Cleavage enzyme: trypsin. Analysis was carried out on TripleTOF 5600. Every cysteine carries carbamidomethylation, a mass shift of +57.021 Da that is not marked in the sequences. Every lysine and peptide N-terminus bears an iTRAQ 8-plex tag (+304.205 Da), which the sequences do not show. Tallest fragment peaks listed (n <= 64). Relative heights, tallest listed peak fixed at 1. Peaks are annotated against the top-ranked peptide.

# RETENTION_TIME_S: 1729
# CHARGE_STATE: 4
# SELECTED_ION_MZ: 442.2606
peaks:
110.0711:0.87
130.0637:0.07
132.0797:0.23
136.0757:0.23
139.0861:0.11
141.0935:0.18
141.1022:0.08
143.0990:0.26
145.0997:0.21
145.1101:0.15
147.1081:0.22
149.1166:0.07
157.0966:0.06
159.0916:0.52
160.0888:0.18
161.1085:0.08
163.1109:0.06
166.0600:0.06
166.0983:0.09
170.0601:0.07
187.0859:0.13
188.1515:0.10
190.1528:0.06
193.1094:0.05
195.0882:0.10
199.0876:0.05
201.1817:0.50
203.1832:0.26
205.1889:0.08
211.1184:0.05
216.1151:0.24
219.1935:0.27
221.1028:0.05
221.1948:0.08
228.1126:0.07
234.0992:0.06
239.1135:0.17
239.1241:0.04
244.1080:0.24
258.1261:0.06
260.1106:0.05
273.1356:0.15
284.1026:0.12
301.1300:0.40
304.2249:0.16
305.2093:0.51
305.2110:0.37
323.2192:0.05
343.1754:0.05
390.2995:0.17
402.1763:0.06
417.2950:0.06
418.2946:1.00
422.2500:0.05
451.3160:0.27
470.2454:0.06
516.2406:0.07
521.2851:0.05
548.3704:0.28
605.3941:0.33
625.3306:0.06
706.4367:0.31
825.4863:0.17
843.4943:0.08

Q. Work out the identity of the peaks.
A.
  110.0711 H immonium
  136.0757 Y immonium
  159.0916 W immonium
  305.2110 tag ion
  343.1754 VGW internal
  390.2995 a1
  402.1763 YHT internal
  418.2946 b1
  422.2500 y5²⁺
  451.3160 y1
  548.3704 y2
  605.3941 y3
  625.3306 y8²⁺
  706.4367 y4
  825.4863 y5-H2O
  843.4943 y5

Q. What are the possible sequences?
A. IVGWYHTGPK
Chance of being right: 0.99